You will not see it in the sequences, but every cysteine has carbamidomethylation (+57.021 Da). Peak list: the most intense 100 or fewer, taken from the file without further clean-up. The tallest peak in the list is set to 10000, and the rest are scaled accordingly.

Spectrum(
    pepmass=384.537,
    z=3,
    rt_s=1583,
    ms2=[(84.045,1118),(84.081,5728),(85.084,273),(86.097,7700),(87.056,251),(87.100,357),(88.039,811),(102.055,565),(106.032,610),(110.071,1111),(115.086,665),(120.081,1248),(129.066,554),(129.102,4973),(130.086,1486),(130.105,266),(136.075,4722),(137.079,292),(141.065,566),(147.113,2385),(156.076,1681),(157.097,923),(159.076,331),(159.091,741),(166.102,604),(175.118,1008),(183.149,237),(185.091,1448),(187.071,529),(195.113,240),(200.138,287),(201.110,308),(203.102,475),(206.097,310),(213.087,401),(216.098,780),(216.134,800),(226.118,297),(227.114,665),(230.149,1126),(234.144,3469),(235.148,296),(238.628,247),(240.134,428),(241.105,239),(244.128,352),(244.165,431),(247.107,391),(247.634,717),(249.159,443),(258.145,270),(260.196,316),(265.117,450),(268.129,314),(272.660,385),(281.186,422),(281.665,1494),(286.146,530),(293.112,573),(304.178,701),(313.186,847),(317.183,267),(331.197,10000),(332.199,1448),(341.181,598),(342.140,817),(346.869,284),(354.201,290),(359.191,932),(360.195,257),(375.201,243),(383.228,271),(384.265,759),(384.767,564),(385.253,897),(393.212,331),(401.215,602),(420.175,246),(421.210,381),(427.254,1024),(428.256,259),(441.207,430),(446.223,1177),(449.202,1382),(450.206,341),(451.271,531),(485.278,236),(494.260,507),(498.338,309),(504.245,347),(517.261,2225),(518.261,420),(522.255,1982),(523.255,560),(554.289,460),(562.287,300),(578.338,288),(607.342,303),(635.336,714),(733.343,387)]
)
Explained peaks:
ion	m/z
y1	147.113
y2	234.144
y3	331.197
y3++	166.102
y4	446.223
y5	517.261
b2	230.149
b3	359.191
b4	522.255
b5	635.336
y1-H2O	129.102
y1-NH3	130.086
y2-H2O	216.134
y3-H2O	313.186
y3-H2O++	157.097
b3-H2O	341.181
b4-H2O	504.245
a4	494.260
a5	607.342
AD-CO internal	159.076
PS internal	185.091
AD internal	187.071
DP internal	213.087
KE-H2O internal	240.134
KE internal	258.145
EY-CO internal	265.117
EY internal	293.112
KEY internal	421.210
imm(E-H2O)	84.045
imm(K-NH3)	84.081
imm(L/I)	86.097
imm(D)	88.039
imm(E)	102.055
imm(Y)	136.075
imm(K-NH3) iso1	85.084
imm(L/I) iso1	87.100
y1-H2O iso1	130.105
imm(Y) iso1	137.079
y2 iso1	235.148
y3 iso1	332.199
b3 iso1	360.195
y5 iso1	518.261
b4 iso1	523.255
Match: TKEYLADPSK
Confidence in the match: 0.99
Modified residues: none
Molecular formula: C51H82N12O18
Monoisotopic mass: 1150.5870 Da
Intensity explained: 68%
Backbone bonds with an ion: 8 of 9
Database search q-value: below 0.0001

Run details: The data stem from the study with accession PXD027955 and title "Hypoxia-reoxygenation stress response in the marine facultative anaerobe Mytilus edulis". The analysed material came from Mytilus edulis. Experimental condition: material: digestive gland mitochondria; extract: phosphoprotein enrichment; treatment: normoxic control. Enzyme: trypsin. What were the spectra measured on? Q Exactive.